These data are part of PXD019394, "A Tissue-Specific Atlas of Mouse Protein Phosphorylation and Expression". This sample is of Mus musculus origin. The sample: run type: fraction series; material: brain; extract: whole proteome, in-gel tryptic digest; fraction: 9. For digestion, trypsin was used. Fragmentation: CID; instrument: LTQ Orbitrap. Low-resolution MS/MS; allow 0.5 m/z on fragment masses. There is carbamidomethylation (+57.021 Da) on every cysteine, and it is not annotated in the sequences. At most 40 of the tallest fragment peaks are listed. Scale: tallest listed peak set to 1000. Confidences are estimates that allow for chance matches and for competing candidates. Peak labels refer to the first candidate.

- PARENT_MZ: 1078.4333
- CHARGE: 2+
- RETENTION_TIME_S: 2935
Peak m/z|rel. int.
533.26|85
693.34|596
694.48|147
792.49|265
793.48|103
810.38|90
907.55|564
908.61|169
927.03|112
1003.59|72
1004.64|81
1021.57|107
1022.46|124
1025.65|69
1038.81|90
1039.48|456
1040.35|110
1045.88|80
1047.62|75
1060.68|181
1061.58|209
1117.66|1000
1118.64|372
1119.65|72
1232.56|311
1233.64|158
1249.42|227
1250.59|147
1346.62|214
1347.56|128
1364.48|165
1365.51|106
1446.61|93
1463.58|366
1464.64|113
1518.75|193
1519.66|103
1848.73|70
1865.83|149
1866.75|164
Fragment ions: nothing assigned
Likeliest peptide: unidentified